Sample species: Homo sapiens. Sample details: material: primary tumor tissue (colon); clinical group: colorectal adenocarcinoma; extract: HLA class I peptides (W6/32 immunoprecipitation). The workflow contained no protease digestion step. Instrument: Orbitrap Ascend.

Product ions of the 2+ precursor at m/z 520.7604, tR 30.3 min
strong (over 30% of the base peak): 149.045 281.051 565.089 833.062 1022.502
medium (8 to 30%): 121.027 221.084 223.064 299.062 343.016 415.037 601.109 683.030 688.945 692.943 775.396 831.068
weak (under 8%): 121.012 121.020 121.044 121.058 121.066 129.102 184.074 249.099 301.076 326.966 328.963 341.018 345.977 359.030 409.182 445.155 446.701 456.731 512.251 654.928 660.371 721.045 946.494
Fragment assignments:
660.371: y6
775.396: y7 +D
456.731: y8²⁺ +H
249.099: b2-NH3
446.701: b8-NH3²⁺
512.251: prec-NH3²⁺
Candidates:
1. QHDDRVTGL [90%]
Modified residues: none
Elemental formula: C42H69N15O16
Monoisotopic mass: 1039.5047 Da
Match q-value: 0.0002
From protein: Collagen alpha-1(XXIV) chain (COL24A1, Q17RW2)
Protein positions: 379-387
Taxon: Homo sapiens
Observed mass: 1039.506 Da
Order taken from the database: D4-L9